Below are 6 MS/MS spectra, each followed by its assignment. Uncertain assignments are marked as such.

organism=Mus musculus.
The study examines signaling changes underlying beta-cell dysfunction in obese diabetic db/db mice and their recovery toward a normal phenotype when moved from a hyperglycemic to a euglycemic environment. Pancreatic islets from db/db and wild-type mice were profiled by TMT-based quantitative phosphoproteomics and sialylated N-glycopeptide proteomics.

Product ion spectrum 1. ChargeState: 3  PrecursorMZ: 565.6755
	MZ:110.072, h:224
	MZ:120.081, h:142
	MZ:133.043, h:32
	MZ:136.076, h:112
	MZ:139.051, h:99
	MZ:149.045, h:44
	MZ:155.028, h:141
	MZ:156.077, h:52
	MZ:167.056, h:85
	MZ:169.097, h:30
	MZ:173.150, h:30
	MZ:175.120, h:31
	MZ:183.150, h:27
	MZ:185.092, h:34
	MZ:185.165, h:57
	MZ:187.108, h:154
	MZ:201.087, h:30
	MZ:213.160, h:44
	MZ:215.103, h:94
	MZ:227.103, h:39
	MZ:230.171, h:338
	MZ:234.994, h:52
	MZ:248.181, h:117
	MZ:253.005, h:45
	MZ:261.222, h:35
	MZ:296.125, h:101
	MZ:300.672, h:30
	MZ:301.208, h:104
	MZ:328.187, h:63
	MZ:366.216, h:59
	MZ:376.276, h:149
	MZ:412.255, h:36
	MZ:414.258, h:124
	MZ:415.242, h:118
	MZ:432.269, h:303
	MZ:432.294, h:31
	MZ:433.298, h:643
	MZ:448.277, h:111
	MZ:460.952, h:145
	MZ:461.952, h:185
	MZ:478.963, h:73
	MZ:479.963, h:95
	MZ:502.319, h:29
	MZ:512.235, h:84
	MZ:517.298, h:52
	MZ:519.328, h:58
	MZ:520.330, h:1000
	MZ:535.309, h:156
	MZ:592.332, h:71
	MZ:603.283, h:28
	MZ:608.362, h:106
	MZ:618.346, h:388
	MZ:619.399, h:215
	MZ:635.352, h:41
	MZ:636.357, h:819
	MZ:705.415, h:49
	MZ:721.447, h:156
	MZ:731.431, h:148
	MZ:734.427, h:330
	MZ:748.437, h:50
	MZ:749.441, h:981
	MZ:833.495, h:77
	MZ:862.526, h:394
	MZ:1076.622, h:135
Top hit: [TMT6plex]-AFSTLLVN[Deamidated]VSGK[TMT6plex] [confident]
Cleavages seen: 11 of 11 | Species: Mus musculus | Order not shown by the fragments: none
Peak labels:
imm F 120.081
int. VS-18 169.097
int. LV-28 185.165
int. VS 187.108
int. LV 213.160
int. VN[Deamidated] 215.103
intact tag 230.171
b1 301.208
int. LVN[Deamidated] 328.187
y1 376.276
y2 433.298
b2 448.277
y3-18 502.319
b3-18 517.298
y3 520.330
b3 535.309
a4 608.362
b4-18 618.346
y4 619.399
b4 636.357
a5 721.447
b5-18 731.431
y5 734.427
b5 749.441
y6 833.495
b6 862.526
b8 1076.622

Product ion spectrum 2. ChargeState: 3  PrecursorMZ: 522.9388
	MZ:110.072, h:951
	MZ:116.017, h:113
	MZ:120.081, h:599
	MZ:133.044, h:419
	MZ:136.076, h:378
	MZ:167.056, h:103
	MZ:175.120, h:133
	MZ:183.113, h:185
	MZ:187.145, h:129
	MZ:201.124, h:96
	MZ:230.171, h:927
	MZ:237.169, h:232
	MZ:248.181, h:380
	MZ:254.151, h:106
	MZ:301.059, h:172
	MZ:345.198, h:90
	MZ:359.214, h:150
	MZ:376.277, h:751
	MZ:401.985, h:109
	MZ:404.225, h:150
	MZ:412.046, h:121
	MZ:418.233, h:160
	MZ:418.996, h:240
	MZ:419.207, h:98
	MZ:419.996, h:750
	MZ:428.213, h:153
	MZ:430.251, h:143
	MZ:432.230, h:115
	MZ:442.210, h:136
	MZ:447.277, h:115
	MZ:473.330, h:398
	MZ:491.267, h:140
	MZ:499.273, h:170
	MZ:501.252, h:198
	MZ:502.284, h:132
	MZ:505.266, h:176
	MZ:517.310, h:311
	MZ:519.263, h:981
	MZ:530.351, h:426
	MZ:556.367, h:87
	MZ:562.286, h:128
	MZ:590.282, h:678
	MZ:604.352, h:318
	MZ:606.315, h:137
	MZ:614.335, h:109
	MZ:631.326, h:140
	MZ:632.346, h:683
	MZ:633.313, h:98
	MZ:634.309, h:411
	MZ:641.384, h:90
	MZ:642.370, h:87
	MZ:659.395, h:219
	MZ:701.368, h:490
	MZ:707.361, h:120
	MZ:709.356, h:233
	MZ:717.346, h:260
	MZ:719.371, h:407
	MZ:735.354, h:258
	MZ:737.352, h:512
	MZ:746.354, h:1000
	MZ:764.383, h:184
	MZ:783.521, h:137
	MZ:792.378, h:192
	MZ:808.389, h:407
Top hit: [TMT6plex]-GMSETLSN[Deamidated]LTQR [confident]
Cleavages seen: 8 of 11 | Species: Mus musculus | Order not shown by the fragments: G1-M2, S7-N8, T10-Q11
Peak labels:
y1 175.120
intact tag 230.171
y3 404.225
b2 418.233
b3 505.266
y4 517.310
a4 606.315
b4 634.309
a5 707.361
b5-18 717.346
y6 719.371
b5 735.354

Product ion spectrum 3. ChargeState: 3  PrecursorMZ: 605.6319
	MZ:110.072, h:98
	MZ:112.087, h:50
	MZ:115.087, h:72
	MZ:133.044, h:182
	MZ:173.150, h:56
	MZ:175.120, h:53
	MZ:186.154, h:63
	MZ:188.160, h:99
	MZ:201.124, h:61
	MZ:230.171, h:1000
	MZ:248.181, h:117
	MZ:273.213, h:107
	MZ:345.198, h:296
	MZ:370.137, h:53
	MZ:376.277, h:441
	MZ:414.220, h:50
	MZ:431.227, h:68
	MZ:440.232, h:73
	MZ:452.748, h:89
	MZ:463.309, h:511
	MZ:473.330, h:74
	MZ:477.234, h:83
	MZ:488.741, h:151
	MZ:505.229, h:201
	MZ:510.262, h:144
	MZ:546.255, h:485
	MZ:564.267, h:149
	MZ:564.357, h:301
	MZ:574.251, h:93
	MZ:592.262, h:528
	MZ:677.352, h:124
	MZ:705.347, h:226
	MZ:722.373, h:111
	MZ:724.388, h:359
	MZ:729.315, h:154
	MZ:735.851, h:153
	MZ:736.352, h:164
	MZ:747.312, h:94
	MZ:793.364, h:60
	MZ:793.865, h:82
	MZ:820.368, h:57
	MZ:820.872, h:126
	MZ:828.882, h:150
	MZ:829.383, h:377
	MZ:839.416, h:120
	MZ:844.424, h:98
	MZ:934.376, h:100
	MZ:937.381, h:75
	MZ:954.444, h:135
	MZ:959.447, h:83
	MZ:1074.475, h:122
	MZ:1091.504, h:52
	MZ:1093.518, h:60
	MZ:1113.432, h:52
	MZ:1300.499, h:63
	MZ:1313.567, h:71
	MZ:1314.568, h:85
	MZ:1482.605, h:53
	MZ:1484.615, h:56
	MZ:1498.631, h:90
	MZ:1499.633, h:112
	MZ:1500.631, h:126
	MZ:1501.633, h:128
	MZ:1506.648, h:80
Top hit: [TMT6plex]-DC[Carbamidomethyl]SLRDN[Deamidated]C[Carbamidomethyl]TSK[TMT6plex] [confident]
Cleavages seen: 10 of 10 | Species: Mus musculus | Order not shown by the fragments: none
Peak labels:
imm R-17 112.087
imm C(cam) 133.044
int. SL 201.124
intact tag 230.171
b1 345.198
y1 376.277
b5(2+) 431.227
y2 463.309
a2 477.234
b6(2+) 488.741
b2 505.229
b7(2+) 546.255
a3 564.267
y3 564.357
b3-18 574.251
b3 592.262
a4 677.352
b4 705.347
y4 724.388
y10(2+) 735.851
y10(2+) isotope 736.352
y5 839.416
b5-17 844.424
y6 954.444
b6-17 959.447
b7-17 1074.475
b7 1091.504
y7-17 1093.518

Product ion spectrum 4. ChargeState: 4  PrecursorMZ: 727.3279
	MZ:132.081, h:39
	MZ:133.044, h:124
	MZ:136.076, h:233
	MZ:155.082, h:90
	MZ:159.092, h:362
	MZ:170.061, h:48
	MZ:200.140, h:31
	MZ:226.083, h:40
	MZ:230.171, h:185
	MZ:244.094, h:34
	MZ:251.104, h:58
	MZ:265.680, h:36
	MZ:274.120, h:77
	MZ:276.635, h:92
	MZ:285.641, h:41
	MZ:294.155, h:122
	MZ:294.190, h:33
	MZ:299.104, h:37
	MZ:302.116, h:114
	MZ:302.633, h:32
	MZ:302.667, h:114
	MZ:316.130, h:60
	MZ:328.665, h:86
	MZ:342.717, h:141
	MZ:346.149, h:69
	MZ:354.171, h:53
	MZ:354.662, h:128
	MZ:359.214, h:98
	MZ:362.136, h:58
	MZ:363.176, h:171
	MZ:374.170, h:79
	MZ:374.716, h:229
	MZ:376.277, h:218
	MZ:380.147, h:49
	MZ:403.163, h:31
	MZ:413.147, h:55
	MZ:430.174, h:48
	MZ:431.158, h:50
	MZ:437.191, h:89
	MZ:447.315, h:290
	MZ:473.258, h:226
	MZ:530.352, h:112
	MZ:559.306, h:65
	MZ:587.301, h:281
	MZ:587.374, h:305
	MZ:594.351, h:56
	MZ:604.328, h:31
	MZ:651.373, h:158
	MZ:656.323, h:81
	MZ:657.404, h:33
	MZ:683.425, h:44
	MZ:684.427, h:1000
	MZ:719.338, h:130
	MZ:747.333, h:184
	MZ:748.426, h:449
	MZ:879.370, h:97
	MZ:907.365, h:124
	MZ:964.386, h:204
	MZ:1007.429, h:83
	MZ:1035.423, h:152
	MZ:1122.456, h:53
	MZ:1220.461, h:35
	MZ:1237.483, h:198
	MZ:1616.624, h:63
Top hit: [TMT6plex]-ENNC[Carbamidomethyl]C[Carbamidomethyl]GASN[Deamidated]YTDWENIPGM[Oxidation]AK[TMT6plex] [fairly confident]
Cleavages seen: 15 of 20 | Species: Mus musculus | Order not shown by the fragments: Y10-D12, W13-I16
Peak labels:
imm C(cam) 133.044
imm Y 136.076
int. PG 155.082
imm W 159.092
int. EN-18 226.083
intact tag 230.171
int. EN 244.094
int. DW-28 274.120
int. DW 302.116
int. WE 316.130
y5-64(2+) 342.717
b1 359.214
int. N[Deamidated]YT-18 362.136
y5(2+) 374.716
y1 376.277
int. N[Deamidated]YT 380.147
int. TDW 403.163
int. DWE-18 413.147
int. WEN 430.174
int. DWE 431.158
y2 447.315
b2 473.258
y3-64 530.352
a3 559.306
b3 587.301
y4-64 587.374
y3 594.351
y4 651.373
y5-64 684.427
a4 719.338
b4 747.333
y5 748.426
a5 879.370
b5 907.365
b6 964.386
a7 1007.429
b7 1035.423
b8 1122.456
b9-17 1220.461
b9 1237.483
b12 1616.624

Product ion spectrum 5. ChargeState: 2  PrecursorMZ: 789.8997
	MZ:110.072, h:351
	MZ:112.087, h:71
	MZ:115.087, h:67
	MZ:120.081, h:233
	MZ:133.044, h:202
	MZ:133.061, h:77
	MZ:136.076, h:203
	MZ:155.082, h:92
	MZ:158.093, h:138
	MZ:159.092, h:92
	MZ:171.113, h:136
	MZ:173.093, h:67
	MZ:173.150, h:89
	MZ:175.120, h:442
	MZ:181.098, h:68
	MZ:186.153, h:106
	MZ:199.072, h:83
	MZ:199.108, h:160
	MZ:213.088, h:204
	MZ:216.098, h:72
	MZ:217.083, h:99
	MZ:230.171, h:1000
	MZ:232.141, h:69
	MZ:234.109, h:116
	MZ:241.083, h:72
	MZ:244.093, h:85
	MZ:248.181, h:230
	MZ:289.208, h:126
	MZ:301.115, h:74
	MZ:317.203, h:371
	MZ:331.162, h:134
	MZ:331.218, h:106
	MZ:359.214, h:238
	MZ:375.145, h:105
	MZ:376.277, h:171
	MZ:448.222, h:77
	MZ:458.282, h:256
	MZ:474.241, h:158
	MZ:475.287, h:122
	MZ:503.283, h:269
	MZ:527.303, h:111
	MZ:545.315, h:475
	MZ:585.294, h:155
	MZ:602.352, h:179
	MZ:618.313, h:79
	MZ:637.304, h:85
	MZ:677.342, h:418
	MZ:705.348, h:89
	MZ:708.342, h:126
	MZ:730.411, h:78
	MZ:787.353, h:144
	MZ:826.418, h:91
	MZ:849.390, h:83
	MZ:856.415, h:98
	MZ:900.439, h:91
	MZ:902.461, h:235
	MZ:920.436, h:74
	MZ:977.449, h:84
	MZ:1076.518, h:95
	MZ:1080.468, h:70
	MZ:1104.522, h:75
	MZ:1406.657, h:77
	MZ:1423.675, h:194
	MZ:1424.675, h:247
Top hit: [TMT6plex]-SWVQGN[Deamidated]LTAC[Carbamidomethyl]GR [confident]
Cleavages seen: 7 of 11 | Species: Mus musculus | Order not shown by the fragments: G5-N6, L7-C10
Peak labels:
imm R-17 112.087
imm C(cam) 133.044
y1-17 158.093
imm W 159.092
y1 175.120
intact tag 230.171
y2 232.141
a1 289.208
int. QGN[Deamidated] 301.115
b1 317.203
y3-17 375.145
a2 475.287
b2 503.283
b3 602.352
y6 677.342
b4 730.411
y8 849.390
b6 902.461
y9 977.449
y10 1076.518

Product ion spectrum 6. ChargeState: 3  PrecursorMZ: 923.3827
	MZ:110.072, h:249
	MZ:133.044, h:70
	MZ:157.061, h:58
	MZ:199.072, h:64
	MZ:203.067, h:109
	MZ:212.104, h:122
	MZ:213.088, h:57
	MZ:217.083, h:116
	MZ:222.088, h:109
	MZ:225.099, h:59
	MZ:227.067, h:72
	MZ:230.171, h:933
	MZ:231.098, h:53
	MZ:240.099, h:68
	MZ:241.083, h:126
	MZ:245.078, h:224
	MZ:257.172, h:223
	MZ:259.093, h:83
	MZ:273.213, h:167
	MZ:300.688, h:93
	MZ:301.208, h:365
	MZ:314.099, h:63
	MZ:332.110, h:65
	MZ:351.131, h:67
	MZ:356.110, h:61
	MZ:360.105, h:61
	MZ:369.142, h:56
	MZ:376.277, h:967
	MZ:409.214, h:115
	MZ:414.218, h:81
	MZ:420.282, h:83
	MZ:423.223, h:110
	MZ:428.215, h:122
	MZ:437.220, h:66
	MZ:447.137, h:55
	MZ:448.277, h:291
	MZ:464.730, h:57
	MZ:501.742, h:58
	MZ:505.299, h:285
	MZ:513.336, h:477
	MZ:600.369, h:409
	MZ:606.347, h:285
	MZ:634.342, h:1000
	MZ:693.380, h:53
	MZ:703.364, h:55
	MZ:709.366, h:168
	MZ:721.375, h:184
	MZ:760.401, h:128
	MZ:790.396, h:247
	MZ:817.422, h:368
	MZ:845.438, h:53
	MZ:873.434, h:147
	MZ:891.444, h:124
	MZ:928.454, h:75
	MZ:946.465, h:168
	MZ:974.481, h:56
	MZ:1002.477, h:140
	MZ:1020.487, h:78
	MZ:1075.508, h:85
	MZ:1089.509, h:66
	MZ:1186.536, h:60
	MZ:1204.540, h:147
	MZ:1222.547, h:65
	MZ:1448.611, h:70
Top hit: [TMT6plex]-AFGESS[Phospho]TESDEDEEEGC[Carbamidomethyl]SHK[TMT6plex] [tentative]; alternatively [TMT6plex]-AFGESST[Phospho]ESDEDEEEGC[Carbamidomethyl]SHK[TMT6plex] [doubtful]; alternatively [TMT6plex]-AFGESSTES[Phospho]DEDEEEGC[Carbamidomethyl]SHK[TMT6plex] [doubtful]
These differ only in where the modification sits.
Species: Mus musculus
Peak labels, taking the likeliest candidate:
imm H 110.072
imm C(cam) 133.044
int. ES-18 199.072
int. SD 203.067
int. TE-18 213.088
int. ES 217.083
int. SH 225.099
int. DE-18 227.067
intact tag 230.171
int. TE 231.098
int. EE-18 241.083
int. DE 245.078
y2(2+) 257.172
int. EE 259.093
a1 273.213
y3(2+) 300.688
b1 301.208
int. ESD-18 314.099
int. ESD 332.110
int. DED 360.105
y1 376.277
y5(2+) 409.214
a2 420.282
int. SDED 447.137
b2 448.277
y6-18(2+) 464.730
b3 505.299
y2 513.336
y3 600.369
a4 606.347
b4 634.342
a5 693.380
b5-18 703.364
b5 721.375
y4 760.401
b6-98 790.396
y5 817.422
b7-98 891.444
y6-18 928.454
y6 946.465
b8-98 1020.487
y7 1075.508
y8-18 1186.536
y8 1204.540
b10-98 1222.547
y10 1448.611